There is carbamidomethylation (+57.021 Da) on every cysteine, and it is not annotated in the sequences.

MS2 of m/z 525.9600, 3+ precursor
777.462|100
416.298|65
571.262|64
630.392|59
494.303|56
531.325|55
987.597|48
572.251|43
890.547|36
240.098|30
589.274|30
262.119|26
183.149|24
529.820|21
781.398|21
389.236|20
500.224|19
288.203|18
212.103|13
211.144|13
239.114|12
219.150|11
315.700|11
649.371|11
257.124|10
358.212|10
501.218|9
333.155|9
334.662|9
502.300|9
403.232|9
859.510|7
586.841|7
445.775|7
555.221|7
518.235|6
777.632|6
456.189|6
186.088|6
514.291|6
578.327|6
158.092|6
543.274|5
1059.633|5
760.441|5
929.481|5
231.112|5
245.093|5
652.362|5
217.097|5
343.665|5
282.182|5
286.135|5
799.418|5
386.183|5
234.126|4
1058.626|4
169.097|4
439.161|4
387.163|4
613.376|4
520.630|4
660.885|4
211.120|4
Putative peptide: QQFNAPLFVDLRK (99%)
Monoisotopic mass: 1574.8569 Da | Error: +0.8 ppm | Matched intensity: 83% | Bonds covered: 9 of 12
Ions assigned: {"y3": 416.298, "y4": 531.325, "y5": 630.392, "y5^2": 315.700, "y6": 777.462, "y6^2": 389.236, "y7": 890.547, "y7^2": 445.775, "y8": 987.597, "y8^2": 494.303, "y9": 1058.626, "y9^2": 529.820, "y10^2": 586.841, "b2": 257.124, "b4": 518.235, "b5": 589.274, "b7": 799.418, "y6-NH3": 760.441, "y10-NH3^2": 578.327, "b2-H2O": 239.114, "b2-NH3": 240.098, "b3-H2O": 386.183, "b3-NH3": 387.163, "b4-H2O": 500.224, "b5-H2O": 571.262, "b5-NH3": 572.251, "b7-H2O": 781.398, "int(NA-CO)": 158.092, "int(AP)": 169.097, "int(PL-CO)": 183.149, "int(NA)": 186.088, "int(PL)": 211.144, "int(FN-CO)": 234.126, "int(FN)": 262.119, "int(APL)": 282.182, "int(FNA)": 333.155, "int(PLF)": 358.212, "y9 M+1": 1059.633}

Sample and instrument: Species listed for the study: Ramazzottius varieornatus and Hypsibius exemplaris. Sample conditions: material: storage cells; treatment: starved 48 h. Proteins were proteolysed with trypsin. Fragmentation by HCD; spectra measured on Orbitrap Exploris 480.